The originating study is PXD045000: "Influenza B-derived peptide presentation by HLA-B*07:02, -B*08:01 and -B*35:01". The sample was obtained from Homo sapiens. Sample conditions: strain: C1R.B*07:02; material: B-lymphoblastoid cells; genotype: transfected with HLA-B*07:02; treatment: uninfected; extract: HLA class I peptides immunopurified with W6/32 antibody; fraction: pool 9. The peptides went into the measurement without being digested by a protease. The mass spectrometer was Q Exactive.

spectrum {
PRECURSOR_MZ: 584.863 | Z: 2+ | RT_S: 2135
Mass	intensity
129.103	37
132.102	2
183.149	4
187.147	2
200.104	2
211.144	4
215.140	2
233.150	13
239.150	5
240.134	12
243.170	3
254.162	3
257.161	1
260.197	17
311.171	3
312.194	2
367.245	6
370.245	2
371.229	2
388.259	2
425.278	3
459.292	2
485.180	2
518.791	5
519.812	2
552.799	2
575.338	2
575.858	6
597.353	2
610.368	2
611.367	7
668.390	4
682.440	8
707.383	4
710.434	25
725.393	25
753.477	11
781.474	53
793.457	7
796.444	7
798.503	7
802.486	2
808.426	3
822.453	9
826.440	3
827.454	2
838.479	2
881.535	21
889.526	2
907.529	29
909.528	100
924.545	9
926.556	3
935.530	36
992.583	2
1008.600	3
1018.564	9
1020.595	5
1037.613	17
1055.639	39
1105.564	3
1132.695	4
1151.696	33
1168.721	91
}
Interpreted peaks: y(1) 132.102 | a(2) 183.149 | int(AQ) 200.104 | b(2) 211.144 | y(2)-NH3 243.170 | int(PR) 254.162 | int(QK) 257.161 | y(2) 260.197 | b(3) 367.245 | y(3)-H2O 370.245 | y(3)-NH3 371.229 | y(3) 388.259 | y(4) 459.292 | y(9)-NH3++ 519.812 | prec-H2O++ 575.858 | int(PRPFV) 597.353 | b(5) 611.367 | int(PRPFVA) 668.390 | a(6) 682.440 | b(6) 710.434 | a(7) 753.477 | b(7) 781.474 | y(7) 802.486 | a(8) 881.535 | b(8) 909.528 | b(9)-NH3 1020.595 | y(9) 1055.639 | prec 1168.721
Match: IPRPFVAQKL
Probability: 0.99
Mods: none | Elemental formula: C56H93N15O12 | Calculated monoisotopic mass: 1167.7128 Da | Explained intensity: 58% | Source protein: Zinc finger protein 644 (ZNF644, Q9H582) | Protein positions: 1102-1111 | Species: Homo sapiens | Precursor neutral mass: 1167.711 Da | Residues whose order the peaks leave open: P4-F5